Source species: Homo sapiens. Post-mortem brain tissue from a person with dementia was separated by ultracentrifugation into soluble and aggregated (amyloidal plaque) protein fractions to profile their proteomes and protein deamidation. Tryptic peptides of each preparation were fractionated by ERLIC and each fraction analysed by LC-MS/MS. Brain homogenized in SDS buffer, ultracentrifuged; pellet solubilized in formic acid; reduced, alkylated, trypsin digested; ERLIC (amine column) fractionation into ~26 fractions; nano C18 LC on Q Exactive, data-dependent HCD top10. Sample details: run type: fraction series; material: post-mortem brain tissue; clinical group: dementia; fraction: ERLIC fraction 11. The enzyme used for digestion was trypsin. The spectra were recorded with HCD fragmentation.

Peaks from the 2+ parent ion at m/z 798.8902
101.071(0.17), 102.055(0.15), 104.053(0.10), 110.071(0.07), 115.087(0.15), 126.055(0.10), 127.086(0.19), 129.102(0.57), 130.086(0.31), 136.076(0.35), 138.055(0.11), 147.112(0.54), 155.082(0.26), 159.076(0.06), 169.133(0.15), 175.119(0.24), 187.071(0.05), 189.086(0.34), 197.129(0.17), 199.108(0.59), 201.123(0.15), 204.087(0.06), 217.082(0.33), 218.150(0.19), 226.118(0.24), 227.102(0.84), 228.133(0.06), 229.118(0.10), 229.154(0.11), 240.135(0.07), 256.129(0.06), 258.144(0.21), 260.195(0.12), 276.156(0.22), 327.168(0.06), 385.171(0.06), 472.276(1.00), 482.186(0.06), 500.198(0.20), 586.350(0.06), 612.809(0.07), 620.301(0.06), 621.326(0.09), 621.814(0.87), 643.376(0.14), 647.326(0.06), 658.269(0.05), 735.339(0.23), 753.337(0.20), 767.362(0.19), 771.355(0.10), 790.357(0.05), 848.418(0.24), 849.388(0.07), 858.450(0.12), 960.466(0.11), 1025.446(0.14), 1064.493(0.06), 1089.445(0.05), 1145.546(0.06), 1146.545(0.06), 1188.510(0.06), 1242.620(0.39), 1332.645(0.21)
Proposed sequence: GAPEPGTQ[Deamidated]DASIPVEK
Confidence: 90%
PTMs: deamidation on Q8
Formula: C68H109N17O27
Explained intensity: 41%
Backbone bonds with an ion: 6 of 15
Protein's organism: Homo sapiens
Measured neutral mass: 1595.766 Da
Explained peaks:
101.071(0.17) <a2>, 102.055(0.15) <imm. E>, 104.053(0.10) <unknown>, 110.071(0.07) <unknown>, 115.087(0.15) <unknown>, 126.055(0.10) <unknown>, 127.086(0.19) <unknown>, 129.102(0.57) <y1-H2O>, 130.086(0.31) <y1-NH3>, 136.076(0.35) <unknown>, 138.055(0.11) <unknown>, 147.112(0.54) <y1>, 155.082(0.26) <unknown>, 159.076(0.06) <unknown>, 169.133(0.15) <unknown>, 175.119(0.24) <unknown>, 187.071(0.05) <unknown>, 189.086(0.34) <unknown>, 197.129(0.17) <unknown>, 199.108(0.59) <unknown>, 201.123(0.15) <unknown>, 204.087(0.06) <unknown>, 217.082(0.33) <unknown>, 218.150(0.19) <unknown>, 226.118(0.24) <b3>, 227.102(0.84) <unknown>, 228.133(0.06) <unknown>, 229.118(0.10) <unknown>, 229.154(0.11) <unknown>, 240.135(0.07) <unknown>, 256.129(0.06) <PGT internal>, 258.144(0.21) <y2-H2O>, 260.195(0.12) <unknown>, 276.156(0.22) <y2>, 327.168(0.06) <unknown>, 385.171(0.06) <EPGT internal>, 472.276(1.00) <y4>, 482.186(0.06) <unknown>, 500.198(0.20) <PGTQ[Deamidated]D internal>, 586.350(0.06) <unknown>, 612.809(0.07) <y12-H2O++>, 620.301(0.06) <unknown>, 621.326(0.09) <unknown>, 621.814(0.87) <y12++>, 643.376(0.14) <unknown>, 647.326(0.06) <unknown>, 658.269(0.05) <unknown>, 735.339(0.23) <unknown>, 753.337(0.20) <unknown>, 767.362(0.19) <unknown>, 771.355(0.10) <unknown>, 790.357(0.05) <unknown>, 848.418(0.24) <unknown>, 849.388(0.07) <unknown>, 858.450(0.12) <y8>, 960.466(0.11) <unknown>, 1025.446(0.14) <unknown>, 1064.493(0.06) <unknown>, 1089.445(0.05) <unknown>, 1145.546(0.06) <unknown>, 1146.545(0.06) <unknown>, 1188.510(0.06) <unknown>, 1242.620(0.39) <y12>, 1332.645(0.21) <unknown>